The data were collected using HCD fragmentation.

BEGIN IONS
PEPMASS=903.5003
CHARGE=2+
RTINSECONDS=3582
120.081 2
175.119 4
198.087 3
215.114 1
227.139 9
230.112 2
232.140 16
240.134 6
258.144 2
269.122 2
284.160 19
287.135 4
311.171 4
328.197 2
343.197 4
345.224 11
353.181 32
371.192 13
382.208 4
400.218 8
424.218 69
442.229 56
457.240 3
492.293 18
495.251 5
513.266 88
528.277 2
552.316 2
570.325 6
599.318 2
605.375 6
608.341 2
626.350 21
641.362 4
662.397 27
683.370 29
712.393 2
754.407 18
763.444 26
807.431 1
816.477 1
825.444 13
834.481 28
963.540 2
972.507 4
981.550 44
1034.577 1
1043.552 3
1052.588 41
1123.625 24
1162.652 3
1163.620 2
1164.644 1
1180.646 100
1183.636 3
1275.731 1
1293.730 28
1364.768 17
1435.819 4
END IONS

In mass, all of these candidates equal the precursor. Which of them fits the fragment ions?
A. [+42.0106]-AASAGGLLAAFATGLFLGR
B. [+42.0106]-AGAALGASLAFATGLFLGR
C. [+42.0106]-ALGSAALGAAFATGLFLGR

C, [+42.0106]-ALGSAALGAAFATGLFLGR. Per candidate, the matched b and y ions number 16 for A, 14 for B and 25 for C.

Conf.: secure
Peaks accounted for: 1180.646 -> y12 | 513.266 -> b6 | 424.218 -> b5-H2O | 442.229 -> b5 | 981.550 -> y9 | 1052.588 -> y10 | 353.181 -> b4-H2O | 683.370 -> b8 | 834.481 -> y8 | 1293.730 -> y13 | 662.397 -> y6 | 763.444 -> y7 | 1123.625 -> y11 | 626.350 -> b7 | 284.160 -> b3 | 754.407 -> b9 | 492.293 -> y4 | 1364.768 -> y14 | 232.140 -> y2 | 371.192 -> b4 | 825.444 -> b10 | 345.224 -> y3 | 227.139 -> b2 | 605.375 -> y5 | 240.134 -> int(LGS-H2O) | 495.251 -> b6-H2O | 972.507 -> b11 | 287.135 -> int(GSAA) | 175.119 -> y1 | 343.197 -> a4 | 1043.552 -> b12 | 120.081 -> imm. F | 1163.620 -> y12-NH3 | 328.197 -> y3-NH3 | 258.144 -> int(LGS) | 230.112 -> int(SAA) | 608.341 -> b7-H2O | 963.540 -> y9-H2O | 816.477 -> y8-H2O | 807.431 -> b10-H2O | 1034.577 -> y10-H2O | 215.114 -> y2-NH3